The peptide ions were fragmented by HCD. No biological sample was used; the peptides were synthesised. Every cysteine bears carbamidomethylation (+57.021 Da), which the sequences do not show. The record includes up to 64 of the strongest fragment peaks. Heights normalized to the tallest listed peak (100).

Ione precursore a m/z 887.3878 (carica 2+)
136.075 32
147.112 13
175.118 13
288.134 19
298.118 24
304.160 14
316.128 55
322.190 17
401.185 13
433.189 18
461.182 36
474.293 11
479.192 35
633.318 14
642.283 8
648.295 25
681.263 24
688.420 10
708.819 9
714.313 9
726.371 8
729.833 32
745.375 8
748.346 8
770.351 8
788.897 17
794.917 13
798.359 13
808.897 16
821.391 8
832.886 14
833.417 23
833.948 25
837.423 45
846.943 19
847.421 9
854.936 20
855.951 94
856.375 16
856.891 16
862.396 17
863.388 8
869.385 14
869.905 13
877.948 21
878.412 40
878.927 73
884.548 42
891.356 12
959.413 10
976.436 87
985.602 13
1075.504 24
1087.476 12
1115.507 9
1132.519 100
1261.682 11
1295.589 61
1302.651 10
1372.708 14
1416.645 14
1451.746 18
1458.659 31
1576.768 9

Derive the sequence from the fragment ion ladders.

Precursor (2+) at m/z 887.3878: neutral mass 1772.761 Da.

In the y series, reading runs from the C-terminus and begins at water plus a proton (19.018):
y1 175.118: +156.100 = R
y2 304.160: +129.042 = E
y 633.318: +329.158 = a gap, not read here
y 748.346: +115.028 = D
y 862.396: +114.050 = N
y 976.436: +114.040 = N
y 1075.504: +99.068 = V
y 1132.519: +57.015 = G
y 1295.589: +163.070 = Y
y 1458.659: +163.070 = Y
The whole peptide (MH+) lies 315.11 above the last y ion, matching a gap, perhaps E + W

b ladder, starting at 1.007 for a proton, read from the N-terminus:
b2 316.128: +315.121 = a gap, perhaps E + W
b3 479.192: +163.064 = Y
b 798.359: +319.167 = a gap, perhaps R + Y

That gives [315.121 Da]YYGVNND[329.158 Da]ER; these steps do not settle the rest.

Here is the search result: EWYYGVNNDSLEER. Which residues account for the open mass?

- EW: calculated 315.122, observed 315.121
- SLE: calculated 329.159, observed 329.158
The whole peptide comes to 1772.764 Da, against 1772.761 measured.

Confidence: 99%
Marked peaks:
136.075  imm. Y
175.118  y1
288.134  a2
298.118  b2-H2O
304.160  y2
316.128  b2
461.182  b3-H2O
479.192  b3
633.318  y5
648.295  y11^2
681.263  b5-H2O
729.833  y12^2
748.346  y6
770.351  a6
798.359  b6
862.396  y7
959.413  y8-NH3
976.436  y8
1075.504  y9
1115.507  y10-NH3
1132.519  y10
1295.589  y11
1458.659  y12